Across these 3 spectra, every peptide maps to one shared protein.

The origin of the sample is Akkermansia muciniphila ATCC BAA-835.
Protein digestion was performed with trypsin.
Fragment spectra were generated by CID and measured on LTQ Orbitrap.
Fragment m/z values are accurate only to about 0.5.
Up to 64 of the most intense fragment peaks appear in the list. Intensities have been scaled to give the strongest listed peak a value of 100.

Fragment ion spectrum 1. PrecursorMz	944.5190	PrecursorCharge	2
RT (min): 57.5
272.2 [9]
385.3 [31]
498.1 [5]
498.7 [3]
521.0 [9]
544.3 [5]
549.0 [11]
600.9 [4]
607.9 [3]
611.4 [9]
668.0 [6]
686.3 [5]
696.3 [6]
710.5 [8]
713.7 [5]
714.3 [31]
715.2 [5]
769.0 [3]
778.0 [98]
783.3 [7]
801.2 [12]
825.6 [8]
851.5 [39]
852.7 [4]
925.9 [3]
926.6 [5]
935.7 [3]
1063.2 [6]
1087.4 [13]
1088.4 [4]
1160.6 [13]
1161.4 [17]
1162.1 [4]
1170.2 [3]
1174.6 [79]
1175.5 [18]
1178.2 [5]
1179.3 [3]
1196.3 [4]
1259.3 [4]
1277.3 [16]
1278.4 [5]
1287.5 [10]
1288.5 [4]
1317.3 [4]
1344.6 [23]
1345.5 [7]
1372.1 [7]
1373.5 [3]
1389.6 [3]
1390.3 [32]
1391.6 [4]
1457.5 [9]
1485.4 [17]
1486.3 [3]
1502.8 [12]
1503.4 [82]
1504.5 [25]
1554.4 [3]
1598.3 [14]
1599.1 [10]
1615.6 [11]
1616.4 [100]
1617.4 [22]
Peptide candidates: {"ADFPLGLSFDDVLLLPR": "very high"}
Interpreted peaks: y(2) (272.2), y(3) (385.3), y(4) (498.1), y(5) (611.4), a(7) (686.3), b(7)-H2O (696.3), y(6) (710.5), b(7) (714.3), b(7) isotope (715.2), y(14)++ (778.0), b(8)-H2O (783.3), b(8) (801.2), y(7) (825.6), y(15)++ (851.5), b(10) (1063.2), y(9) (1087.4), y(9) isotope (1088.4), y(10) (1174.6), y(10) isotope (1175.5), b(11) (1178.2), b(11) isotope (1179.3), b(12)-H2O (1259.3), b(12) (1277.3), b(12) isotope (1278.4), y(11) (1287.5), y(11) isotope (1288.5), y(12) (1344.6), y(12) isotope (1345.5), b(13) (1390.3), y(13) (1457.5), b(14)-H2O (1485.4), b(14)-H2O isotope (1486.3), b(14) (1503.4), b(14) isotope (1504.5), b(15) (1616.4), b(15) isotope (1617.4)

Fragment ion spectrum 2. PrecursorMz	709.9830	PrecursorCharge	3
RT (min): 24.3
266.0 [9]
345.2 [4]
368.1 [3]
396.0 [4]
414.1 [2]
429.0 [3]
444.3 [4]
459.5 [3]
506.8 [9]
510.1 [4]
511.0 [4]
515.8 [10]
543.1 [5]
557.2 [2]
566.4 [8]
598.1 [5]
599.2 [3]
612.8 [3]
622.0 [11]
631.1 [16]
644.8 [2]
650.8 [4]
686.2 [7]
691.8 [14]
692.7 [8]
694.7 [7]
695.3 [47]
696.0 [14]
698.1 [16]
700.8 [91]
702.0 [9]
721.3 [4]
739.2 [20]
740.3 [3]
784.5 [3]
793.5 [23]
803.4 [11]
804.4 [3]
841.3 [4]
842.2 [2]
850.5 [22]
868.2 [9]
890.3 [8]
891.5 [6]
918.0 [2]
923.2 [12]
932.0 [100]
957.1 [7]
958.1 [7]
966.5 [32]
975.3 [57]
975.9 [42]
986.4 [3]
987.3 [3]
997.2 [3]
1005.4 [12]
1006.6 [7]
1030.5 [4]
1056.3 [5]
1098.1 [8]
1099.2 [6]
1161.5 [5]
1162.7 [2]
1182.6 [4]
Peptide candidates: {"ESHPHDITITEEPVNYSC[Carbamidomethyl]": "very high"}
Interpreted peaks: y(2) (266.0), y(3) (429.0), b(9)-H2O++ (506.8), b(9)++ (515.8), y(4) (543.1), b(10)++ (566.4), b(11)-H2O++ or b(16)+++ (622.0), b(11)++ (631.1), b(12)++ (695.3), y(6)-H2O (721.3), y(6) (739.2), y(6) isotope (740.3), b(14)++ (793.5), b(15)++ (850.5), y(7) (868.2), b(16)++ (932.0), b(17)-H2O++ (966.5), b(17)++ (975.3), y(8) (997.2), b(9) (1030.5)

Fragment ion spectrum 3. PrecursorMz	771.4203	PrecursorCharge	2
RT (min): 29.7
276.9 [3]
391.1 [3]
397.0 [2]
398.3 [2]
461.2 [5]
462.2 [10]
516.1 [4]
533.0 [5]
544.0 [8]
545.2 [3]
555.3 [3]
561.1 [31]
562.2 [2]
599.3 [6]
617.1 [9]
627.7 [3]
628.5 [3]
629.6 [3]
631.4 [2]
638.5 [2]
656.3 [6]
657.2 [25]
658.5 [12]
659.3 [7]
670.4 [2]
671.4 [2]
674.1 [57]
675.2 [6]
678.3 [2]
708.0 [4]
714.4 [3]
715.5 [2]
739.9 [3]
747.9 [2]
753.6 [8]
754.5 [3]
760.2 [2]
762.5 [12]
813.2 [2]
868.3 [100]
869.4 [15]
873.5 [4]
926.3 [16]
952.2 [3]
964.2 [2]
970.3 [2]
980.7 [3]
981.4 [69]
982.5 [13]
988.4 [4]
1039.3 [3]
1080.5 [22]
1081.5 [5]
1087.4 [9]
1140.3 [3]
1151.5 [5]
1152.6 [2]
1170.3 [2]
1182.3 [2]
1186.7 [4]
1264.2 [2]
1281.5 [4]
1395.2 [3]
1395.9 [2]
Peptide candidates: {"FENAVIPNPVTVNK": "very high"}
Interpreted peaks: b(2) (276.9), b(3) (391.1), y(4) (461.2), b(4) (462.2), a(5) (533.0), b(5)-NH3 (544.0), b(5)-NH3 isotope (545.2), b(5) (561.1), b(5) isotope (562.2), b(6)-H2O (656.3), y(6) or b(6)-NH3 (657.2), b(6) (674.1), b(6) isotope (675.2), precursor-H2O++ (762.5), y(8) (868.3), y(8) isotope (869.4), y(9) (981.4), y(9) isotope (982.5), y(10) (1080.5), y(11) (1151.5), y(11) isotope (1152.6), b(12) (1281.5)

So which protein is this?
Inosine-5'-monophosphate dehydrogenase (guaB, B2UQ38).

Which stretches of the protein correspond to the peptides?
ADFPLGLSFDDVLLLPR (2-18), FENAVIPNPVTVNK (88-101), ESHPHDITITEEPVNYSC (466-483).

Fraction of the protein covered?
The covered part amounts to 49 of 483 residues (10%).